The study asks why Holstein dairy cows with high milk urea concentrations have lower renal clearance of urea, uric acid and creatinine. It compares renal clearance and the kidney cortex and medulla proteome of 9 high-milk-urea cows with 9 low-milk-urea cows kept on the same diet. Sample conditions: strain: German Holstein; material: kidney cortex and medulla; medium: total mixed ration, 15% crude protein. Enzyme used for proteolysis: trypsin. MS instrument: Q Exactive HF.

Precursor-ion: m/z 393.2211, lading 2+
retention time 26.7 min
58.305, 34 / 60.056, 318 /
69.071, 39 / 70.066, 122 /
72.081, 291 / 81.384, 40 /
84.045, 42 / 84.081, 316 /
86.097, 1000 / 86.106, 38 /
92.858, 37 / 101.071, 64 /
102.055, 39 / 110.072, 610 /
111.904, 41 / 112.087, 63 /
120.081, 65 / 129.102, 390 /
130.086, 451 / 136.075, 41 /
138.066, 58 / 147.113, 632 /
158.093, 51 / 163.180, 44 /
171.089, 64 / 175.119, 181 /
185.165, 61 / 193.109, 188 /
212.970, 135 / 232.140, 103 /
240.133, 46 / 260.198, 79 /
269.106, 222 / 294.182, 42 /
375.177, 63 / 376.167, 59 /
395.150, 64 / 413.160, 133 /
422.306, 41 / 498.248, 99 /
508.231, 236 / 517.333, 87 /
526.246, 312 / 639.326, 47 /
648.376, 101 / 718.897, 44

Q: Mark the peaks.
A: 147.113 (y1+), 260.198 (y2+), 517.333 (y5+), 648.376 (y6+), 269.106 (b2+), 413.160 (b4+), 526.246 (b5+), 639.326 (b6+), 129.102 (y1-H2O+), 130.086 (y1-NH3+), 395.150 (b4-H2O+), 508.231 (b5-H2O+), 498.248 (a5+), 84.081 (immonium K-NH3), 86.097 (immonium L/I), 110.072 (immonium H)

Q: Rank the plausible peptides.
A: HMGSLIK, 98%